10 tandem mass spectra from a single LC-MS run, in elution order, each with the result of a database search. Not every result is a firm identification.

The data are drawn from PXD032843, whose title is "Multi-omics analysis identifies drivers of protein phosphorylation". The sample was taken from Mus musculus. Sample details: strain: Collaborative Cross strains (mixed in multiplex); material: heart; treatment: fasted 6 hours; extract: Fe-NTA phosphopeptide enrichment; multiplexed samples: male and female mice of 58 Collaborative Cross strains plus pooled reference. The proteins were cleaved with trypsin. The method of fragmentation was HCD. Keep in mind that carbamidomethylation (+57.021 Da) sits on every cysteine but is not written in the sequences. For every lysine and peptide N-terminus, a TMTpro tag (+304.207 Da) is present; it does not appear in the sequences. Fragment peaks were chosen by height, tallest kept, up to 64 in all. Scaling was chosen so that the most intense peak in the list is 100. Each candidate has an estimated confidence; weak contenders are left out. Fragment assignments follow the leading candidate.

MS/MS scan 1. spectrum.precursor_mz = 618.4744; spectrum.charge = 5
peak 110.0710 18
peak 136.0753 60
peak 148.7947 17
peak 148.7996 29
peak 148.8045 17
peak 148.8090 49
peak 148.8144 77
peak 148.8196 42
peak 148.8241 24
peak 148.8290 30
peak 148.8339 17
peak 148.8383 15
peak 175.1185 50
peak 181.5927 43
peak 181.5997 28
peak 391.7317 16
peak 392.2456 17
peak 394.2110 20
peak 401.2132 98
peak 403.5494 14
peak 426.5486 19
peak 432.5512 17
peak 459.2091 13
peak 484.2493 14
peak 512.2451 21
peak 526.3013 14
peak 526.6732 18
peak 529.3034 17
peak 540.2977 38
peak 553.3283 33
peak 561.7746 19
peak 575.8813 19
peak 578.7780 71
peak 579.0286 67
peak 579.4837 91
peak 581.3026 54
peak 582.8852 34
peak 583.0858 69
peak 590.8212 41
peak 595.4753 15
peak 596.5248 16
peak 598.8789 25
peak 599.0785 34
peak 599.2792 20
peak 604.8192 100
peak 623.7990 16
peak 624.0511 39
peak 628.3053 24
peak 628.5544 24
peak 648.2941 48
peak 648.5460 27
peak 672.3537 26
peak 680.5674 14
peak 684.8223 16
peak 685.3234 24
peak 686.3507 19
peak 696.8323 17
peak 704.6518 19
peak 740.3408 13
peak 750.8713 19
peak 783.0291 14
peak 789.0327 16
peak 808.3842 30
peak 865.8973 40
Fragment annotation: imm(H) = 110.0710, imm(Y) = 136.0753, y1 = 175.1185, b4 2+ = 391.7317, b1 = 392.2456, y3 = 401.2132, b8 3+ = 403.5494, y4-H3PO4 = 484.2493, b2 = 529.3034, b7 2+ = 540.2977, y5-H3PO4 = 581.3026, p-H3PO4 5+ = 598.8789, p-H3PO4 5+ M+1 = 599.0785, p-H3PO4 5+ M+2 = 599.2792, b8 2+ = 604.8192, b9 2+ = 686.3507, b10 2+ = 750.8713, b11 2+ = 808.3842, b12 2+ = 865.8973
Suggested sequence: SHPRPAEEYEDDAERRS[+79.9663]PT[+79.9663]PER
Match confidence: almost certain
Other candidates: none found

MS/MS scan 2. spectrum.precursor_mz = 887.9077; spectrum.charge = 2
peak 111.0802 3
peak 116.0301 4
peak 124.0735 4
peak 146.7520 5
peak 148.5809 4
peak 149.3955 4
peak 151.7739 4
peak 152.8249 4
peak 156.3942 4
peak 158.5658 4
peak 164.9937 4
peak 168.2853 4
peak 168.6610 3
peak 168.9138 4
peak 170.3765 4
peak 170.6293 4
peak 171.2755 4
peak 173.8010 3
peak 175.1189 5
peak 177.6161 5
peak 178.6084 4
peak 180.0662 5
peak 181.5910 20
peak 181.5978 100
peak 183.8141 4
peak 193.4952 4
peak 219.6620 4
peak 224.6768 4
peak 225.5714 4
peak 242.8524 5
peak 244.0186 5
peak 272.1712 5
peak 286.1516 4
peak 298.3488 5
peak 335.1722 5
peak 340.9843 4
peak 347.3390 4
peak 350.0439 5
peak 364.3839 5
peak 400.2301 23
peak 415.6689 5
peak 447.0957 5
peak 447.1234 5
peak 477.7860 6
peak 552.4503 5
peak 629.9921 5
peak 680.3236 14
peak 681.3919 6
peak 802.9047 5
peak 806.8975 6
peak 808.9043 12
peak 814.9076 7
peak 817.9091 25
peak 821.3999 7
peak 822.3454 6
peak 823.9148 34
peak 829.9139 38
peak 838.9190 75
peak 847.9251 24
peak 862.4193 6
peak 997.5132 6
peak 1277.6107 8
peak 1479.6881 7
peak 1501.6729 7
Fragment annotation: y1 = 175.1189, y2-NH3 = 286.1516, y3 = 400.2301, b3 = 680.3236, p-H3PO4 2+ = 838.9190, y9-H3PO4 = 997.5132, b9-H3PO4 = 1277.6107
Suggested sequence: MEDSSRPST[+79.9663]PQR
Match confidence: less likely
Other candidates: MEDS[+79.9663]SRPSTPQR [less likely]; MEDSS[+79.9663]RPSTPQR [less likely]; MEDSSRPS[+79.9663]TPQR [less likely]

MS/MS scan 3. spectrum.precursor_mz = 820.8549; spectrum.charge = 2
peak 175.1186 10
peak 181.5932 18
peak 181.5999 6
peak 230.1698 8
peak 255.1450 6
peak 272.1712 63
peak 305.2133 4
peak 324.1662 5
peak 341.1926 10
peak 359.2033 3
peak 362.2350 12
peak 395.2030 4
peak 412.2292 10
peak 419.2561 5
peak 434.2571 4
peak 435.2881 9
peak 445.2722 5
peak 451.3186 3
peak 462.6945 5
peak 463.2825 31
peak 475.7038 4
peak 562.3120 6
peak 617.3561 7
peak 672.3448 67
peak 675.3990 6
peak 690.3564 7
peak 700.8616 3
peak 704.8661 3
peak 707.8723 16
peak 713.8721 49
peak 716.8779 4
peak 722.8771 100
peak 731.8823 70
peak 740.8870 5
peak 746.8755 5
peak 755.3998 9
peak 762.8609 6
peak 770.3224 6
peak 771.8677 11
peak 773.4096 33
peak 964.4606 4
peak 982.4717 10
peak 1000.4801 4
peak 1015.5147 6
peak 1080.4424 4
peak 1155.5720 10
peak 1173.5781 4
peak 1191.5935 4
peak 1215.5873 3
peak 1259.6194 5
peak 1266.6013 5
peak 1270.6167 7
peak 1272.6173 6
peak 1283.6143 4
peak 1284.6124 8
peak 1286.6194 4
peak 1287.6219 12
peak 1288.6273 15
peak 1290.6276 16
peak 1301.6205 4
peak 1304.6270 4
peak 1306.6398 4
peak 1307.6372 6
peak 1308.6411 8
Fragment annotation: y1 = 175.1186, y2-NH3 = 255.1450, y2 = 272.1712, intact tag = 305.2133, y3-H3PO4 = 341.1926, b1 = 362.2350, y4-H3PO4 = 412.2292, a2 = 435.2881, b2-H2O = 445.2722, b2 = 463.2825, b4 = 617.3561, y6-H3PO4 = 672.3448, y6 = 770.3224, p-H3PO4 2+ = 771.8677, b6-H3PO4 = 773.4096, y10-H3PO4 = 1080.4424
Suggested sequence: GTPGSS[+79.9663]PYAS[+79.9663]PR
Match confidence: highly likely
Other candidates: GTPGS[+79.9663]SPYAS[+79.9663]PR [less likely]

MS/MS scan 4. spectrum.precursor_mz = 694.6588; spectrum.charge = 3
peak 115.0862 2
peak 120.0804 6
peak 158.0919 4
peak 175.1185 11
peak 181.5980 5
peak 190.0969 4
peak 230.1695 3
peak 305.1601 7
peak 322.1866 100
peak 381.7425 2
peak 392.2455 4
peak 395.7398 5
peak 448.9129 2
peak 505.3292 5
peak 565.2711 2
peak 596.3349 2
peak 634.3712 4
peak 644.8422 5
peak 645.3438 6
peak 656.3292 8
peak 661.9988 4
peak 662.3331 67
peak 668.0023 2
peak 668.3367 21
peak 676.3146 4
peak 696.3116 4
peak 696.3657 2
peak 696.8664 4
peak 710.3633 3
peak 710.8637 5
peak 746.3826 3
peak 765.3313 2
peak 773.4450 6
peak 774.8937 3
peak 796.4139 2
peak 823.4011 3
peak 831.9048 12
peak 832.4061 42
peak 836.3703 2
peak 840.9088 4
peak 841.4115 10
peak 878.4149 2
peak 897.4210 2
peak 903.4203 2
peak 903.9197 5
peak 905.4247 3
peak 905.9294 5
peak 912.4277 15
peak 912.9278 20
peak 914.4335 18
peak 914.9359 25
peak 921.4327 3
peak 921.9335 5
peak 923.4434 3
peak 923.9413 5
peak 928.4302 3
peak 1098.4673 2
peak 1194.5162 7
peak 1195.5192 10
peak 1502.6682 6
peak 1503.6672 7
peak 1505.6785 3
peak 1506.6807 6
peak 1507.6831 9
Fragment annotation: imm(F) = 120.0804, y1-NH3 = 158.0919, y1 = 175.1185, y2-NH3 = 305.1601, y2 = 322.1866, b1 = 392.2455, b4 2+ = 395.7398, b2 = 505.3292, y5 = 565.2711, b3 = 634.3712, b10-H3PO4 2+ = 644.8422, b10-H3PO4 2+ M+1 = 645.3438, p-H3PO4 3+ = 661.9988, y6 = 696.3116, b11-H3PO4 2+ = 710.3633, b11-H3PO4 2+ M+1 = 710.8637, y7-H3PO4 = 765.3313, b4-NH3 = 773.4450, b14-H3PO4 2+ = 831.9048, y8-H3PO4 = 836.3703, y12-H3PO4 = 1194.5162, y12-H3PO4 M+1 = 1195.5192
Suggested sequence: SLERPSSSAS[+79.9663]MAGDFR
Match confidence: more likely than not
Other candidates: SLERPSSS[+79.9663]ASMAGDFR [less likely]; SLERPSS[+79.9663]SASMAGDFR [less likely]

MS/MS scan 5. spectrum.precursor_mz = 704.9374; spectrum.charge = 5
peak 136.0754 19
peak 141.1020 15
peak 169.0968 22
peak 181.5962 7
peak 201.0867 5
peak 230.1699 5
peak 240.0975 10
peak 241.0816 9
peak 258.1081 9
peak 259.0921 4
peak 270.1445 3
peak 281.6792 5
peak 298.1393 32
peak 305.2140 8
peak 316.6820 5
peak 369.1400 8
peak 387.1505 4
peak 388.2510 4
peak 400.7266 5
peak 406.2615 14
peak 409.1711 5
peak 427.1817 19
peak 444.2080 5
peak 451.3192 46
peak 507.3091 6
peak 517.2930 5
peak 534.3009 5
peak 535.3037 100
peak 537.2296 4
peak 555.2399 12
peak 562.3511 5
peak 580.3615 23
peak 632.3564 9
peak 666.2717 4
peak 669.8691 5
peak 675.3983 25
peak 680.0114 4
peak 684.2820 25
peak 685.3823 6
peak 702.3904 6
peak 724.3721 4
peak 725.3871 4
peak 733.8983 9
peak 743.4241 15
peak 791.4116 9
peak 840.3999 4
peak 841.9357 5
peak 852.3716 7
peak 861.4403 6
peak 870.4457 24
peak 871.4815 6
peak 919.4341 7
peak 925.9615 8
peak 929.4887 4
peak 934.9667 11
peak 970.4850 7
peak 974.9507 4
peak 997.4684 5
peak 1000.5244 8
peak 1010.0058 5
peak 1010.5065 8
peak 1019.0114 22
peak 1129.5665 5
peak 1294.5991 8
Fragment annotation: imm(Y) = 136.0754, int. PA-CO = 141.1020, int. PA = 169.0968, int. AE = 201.0867, int. EQ-H2O = 240.0975, int. EE-H2O = 241.0816, int. EQ = 258.1081, int. EE = 259.0921, y2-H2O 2+ = 281.6792, int. EPA = 298.1393, intact tag = 305.2140, int. EEQ-H2O = 369.1400, int. EEQ = 387.1505, b1 = 406.2615, int. PAEE = 427.1817, y1 = 451.3192, a2 = 507.3091, b2-H2O = 517.2930, b2 = 535.3037, int. PAEEQ = 555.2399, y2-H2O = 562.3511, y2 = 580.3615, b3 = 632.3564, y9-H3PO4 2+ = 669.8691, int. PAEEQE = 684.2820, b4-H2O = 685.3823, y10-H3PO4 2+ = 733.8983, y3 = 743.4241, y11-H3PO4 2+ = 791.4116, y11 2+ = 840.3999, y12-H3PO4 2+ = 841.9357, y13-H3PO4 2+ = 870.4457, b6 = 871.4815, y13 2+ = 919.4341, y5 = 929.4887, y14-H3PO4 2+ = 934.9667, y15-H3PO4 2+ = 970.4850, y14-H2O 2+ = 974.9507, b7 = 1000.5244, y16-H3PO4 2+ = 1019.0114, b8 = 1129.5665
Suggested sequence: TEPAPAEEQEPAEGTDQARLS[+79.9663]ADYEK
Match confidence: almost certain
Other candidates: none found

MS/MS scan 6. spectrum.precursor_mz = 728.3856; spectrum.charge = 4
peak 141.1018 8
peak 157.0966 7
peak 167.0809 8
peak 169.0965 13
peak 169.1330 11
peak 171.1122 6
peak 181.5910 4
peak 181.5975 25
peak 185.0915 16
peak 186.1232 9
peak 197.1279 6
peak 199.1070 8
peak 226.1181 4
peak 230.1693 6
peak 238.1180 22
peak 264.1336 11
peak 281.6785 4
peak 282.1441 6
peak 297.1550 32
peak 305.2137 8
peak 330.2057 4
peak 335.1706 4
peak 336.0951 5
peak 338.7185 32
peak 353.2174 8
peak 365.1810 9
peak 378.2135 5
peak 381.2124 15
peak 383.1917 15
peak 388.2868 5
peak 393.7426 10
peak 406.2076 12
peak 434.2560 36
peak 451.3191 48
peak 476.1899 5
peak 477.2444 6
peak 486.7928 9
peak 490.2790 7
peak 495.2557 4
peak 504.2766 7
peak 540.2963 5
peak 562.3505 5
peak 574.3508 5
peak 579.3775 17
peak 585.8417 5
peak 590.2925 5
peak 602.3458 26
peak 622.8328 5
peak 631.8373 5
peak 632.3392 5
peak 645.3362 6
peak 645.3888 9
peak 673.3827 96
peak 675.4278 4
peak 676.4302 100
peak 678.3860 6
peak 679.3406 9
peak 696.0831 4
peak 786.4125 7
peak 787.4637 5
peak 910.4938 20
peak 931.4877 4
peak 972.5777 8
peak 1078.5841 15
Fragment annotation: int. PA-CO = 141.1018, int. PS-CO = 157.0966, int. PS-H2O = 167.0809, int. PA = 169.0965, int. PV-CO = 169.1330, int. PT-CO = 171.1122, int. PS = 185.0915, int. PV = 197.1279, int. PT = 199.1070, int. QP = 226.1181, int. PSP-H2O = 264.1336, y2-NH3 2+ = 281.6785, int. PSP = 282.1441, int. PAQ = 297.1550, intact tag = 305.2137, y3-NH3 2+ = 330.2057, int. PAS[+79.9663] = 336.0951, y3 2+ = 338.7185, int. PSPV = 381.2124, int. PSPT = 383.1917, b1 = 434.2560, y1 = 451.3191, y6 2+ = 486.7928, int. PTPAQ = 495.2557, y2-NH3 = 562.3505, a3 = 574.3508, y2 = 579.3775, y8 2+ = 585.8417, b3 = 602.3458, a4 = 645.3888, b4 = 673.3827, y3 = 676.4302, y4-NH3 = 787.4637, b7-H3PO4 = 910.4938, y6 = 972.5777, b9-H3PO4 = 1078.5841
Suggested sequence: EPAAPAS[+79.9663]PAPSPVPSPTPAQPQK
Match confidence: highly likely
Other candidates: none found

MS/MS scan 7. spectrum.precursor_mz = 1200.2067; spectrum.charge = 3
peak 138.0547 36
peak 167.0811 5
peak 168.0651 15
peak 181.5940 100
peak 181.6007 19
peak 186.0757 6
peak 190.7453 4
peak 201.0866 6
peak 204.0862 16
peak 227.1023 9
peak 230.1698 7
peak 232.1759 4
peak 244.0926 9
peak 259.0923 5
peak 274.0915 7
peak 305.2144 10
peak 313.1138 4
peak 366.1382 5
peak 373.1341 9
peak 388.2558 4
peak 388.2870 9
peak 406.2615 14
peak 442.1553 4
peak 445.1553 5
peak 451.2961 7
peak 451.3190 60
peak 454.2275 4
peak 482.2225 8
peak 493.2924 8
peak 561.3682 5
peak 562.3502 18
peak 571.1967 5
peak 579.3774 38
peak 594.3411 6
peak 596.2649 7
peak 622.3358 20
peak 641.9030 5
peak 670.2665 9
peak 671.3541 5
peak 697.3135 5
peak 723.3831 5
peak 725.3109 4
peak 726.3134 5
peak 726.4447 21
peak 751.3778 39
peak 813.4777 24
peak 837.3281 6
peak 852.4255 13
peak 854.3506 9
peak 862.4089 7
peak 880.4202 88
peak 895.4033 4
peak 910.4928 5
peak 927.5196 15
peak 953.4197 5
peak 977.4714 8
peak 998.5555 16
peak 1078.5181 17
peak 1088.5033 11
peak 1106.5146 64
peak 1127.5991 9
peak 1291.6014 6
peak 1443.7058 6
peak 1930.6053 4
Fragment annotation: int. AE = 201.0866, int. EP = 227.1023, int. EN = 244.0926, int. EE = 259.0923, intact tag = 305.2144, int. ENE = 373.1341, b1 = 406.2615, int. DAEE = 445.1553, y1 = 451.3190, b2 = 493.2924, y2-H2O = 561.3682, y2-NH3 = 562.3502, y2 = 579.3774, a3 = 594.3411, b3 = 622.3358, a4 = 723.3831, y3 = 726.4447, b4 = 751.3778, y4 = 813.4777, a5 = 852.4255, b5-H2O = 862.4089, b5 = 880.4202, y5-NH3 = 910.4928, y5 = 927.5196, b6 = 977.4714, y6 = 998.5555, a7 = 1078.5181, b7-H2O = 1088.5033, b7 = 1106.5146, y7 = 1127.5991
Suggested sequence: TSEEEPEPS[+79.9663]VSENEEVDAEEANSFQK
Match confidence: about even
Other candidates: TSEEEPEPSVS[+79.9663]ENEEVDAEEANSFQK [about even]

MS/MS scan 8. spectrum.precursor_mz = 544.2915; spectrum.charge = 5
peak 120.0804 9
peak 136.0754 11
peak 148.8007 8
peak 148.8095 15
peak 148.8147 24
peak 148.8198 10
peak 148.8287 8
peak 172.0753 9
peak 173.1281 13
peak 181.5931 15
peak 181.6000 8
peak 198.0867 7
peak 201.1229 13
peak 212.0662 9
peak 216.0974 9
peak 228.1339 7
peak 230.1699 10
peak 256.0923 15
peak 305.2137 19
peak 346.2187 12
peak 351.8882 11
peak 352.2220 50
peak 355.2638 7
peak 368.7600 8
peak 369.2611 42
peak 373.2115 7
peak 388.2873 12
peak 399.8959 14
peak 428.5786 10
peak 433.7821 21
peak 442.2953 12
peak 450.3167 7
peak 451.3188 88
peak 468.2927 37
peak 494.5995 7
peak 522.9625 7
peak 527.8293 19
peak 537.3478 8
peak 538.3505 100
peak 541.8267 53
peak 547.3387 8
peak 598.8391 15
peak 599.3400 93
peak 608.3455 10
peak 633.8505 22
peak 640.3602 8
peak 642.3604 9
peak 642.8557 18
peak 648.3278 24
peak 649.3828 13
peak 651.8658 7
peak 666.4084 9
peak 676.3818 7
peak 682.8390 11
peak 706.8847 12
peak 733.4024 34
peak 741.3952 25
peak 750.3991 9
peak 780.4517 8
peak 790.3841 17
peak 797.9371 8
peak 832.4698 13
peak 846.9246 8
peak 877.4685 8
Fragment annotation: imm(F) = 120.0804, int. SL-CO = 173.1281, int. SQ-H2O = 198.0867, int. SL = 201.1229, int. SQ = 216.0974, int. IN = 228.1339, intact tag = 305.2137, b1 2+ = 369.2611, b2 2+ = 433.7821, y1 = 451.3188, b3-H3PO4 2+ = 468.2927, y2 = 538.3505, b4-H3PO4 2+ = 541.8267, b5-H3PO4 2+ = 599.3400, b6-H3PO4 2+ = 642.8557, b5 2+ = 648.3278, y3-NH3 = 649.3828, y3 = 666.4084, b6-H2O 2+ = 682.8390, b7-H3PO4 2+ = 706.8847, b8-H3PO4 2+ = 750.3991, y4 = 780.4517, b8-H2O 2+ = 790.3841, b9-H2O 2+ = 846.9246, y5-NH3 = 877.4685
Suggested sequence: KES[+79.9663]FDSQSLINNQSK
Match confidence: almost certain
Other candidates: none found

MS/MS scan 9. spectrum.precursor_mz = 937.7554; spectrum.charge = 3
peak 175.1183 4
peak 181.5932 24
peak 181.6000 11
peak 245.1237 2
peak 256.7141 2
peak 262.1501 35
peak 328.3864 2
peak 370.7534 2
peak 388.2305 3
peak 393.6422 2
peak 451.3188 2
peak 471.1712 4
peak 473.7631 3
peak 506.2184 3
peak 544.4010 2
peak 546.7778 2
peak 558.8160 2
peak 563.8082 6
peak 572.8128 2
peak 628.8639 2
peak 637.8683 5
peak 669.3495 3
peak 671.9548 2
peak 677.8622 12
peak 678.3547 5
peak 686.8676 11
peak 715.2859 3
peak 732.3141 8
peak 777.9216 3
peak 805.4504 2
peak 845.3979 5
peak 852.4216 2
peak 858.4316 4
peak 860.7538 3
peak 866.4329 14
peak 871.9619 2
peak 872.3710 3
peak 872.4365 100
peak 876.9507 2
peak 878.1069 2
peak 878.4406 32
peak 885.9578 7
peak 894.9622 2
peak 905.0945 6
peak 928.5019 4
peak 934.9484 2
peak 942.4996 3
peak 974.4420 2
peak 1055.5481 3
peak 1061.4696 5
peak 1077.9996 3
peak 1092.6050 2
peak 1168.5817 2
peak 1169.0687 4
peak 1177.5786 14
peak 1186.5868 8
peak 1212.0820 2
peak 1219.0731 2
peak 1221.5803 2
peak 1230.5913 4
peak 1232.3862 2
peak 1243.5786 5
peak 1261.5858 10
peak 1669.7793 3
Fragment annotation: y1 = 175.1183, y2-NH3 = 245.1237, y2 = 262.1501, int. PEED = 471.1712, b5-H3PO4 2+ = 473.7631, y4 = 506.2184, b7-H3PO4 2+ = 572.8128, b9-H3PO4 2+ = 686.8676, y6-NH3 = 715.2859, y6 = 732.3141, y7 = 845.3979, p-H3PO4 3+ = 905.0945, b13-H3PO4 2+ = 934.9484, y8 = 974.4420, y9 = 1061.4696, y11-H3PO4 = 1243.5786, y15-H3PO4 = 1669.7793
Suggested sequence: RMS[+79.9663]REPTLDS[+79.9663]ISELPEEDSR
Match confidence: highly likely
Other candidates: RMS[+79.9663]REPTLDSIS[+79.9663]ELPEEDSR [less likely]

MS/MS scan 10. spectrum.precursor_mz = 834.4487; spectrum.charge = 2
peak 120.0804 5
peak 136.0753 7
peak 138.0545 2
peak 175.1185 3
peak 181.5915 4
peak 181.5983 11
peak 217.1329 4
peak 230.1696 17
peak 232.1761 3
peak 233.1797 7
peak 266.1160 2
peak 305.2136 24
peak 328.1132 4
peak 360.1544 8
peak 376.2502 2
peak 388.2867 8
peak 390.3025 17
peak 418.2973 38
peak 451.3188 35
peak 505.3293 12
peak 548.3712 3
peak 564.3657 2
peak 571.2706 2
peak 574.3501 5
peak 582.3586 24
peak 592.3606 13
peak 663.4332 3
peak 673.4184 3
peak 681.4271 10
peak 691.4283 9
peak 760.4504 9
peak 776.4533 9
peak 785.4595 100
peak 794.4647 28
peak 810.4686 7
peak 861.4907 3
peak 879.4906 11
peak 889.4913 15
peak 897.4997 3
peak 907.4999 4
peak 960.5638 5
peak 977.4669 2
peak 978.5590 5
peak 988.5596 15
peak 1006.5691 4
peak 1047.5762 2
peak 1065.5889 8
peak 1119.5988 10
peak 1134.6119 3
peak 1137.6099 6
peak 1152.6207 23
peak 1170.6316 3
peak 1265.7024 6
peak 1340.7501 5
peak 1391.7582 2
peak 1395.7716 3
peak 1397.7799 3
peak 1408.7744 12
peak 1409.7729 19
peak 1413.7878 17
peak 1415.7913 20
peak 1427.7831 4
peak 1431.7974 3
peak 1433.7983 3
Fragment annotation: intact tag = 305.2136, a1 = 390.3025, b1 = 418.2973, y1 = 451.3188, b2 = 505.3293, a3 = 564.3657, b3-H2O = 574.3501, y2 = 582.3586, b3 = 592.3606, a4 = 663.4332, b4-H2O = 673.4184, y3 = 681.4271, b4 = 691.4283, b5-H3PO4 = 760.4504, p-H3PO4 2+ = 785.4595, y4 = 810.4686, y5-H3PO4 = 879.4906, b6-H3PO4 = 889.4913, y5 = 977.4669, y6-H3PO4 = 978.5590, b7-H3PO4 = 988.5596, y7-H3PO4 = 1065.5889, b8-H3PO4 = 1119.5988, y8-H3PO4 = 1152.6207
Suggested sequence: ISSVS[+79.9663]EVMK
Match confidence: almost certain
Other candidates: none found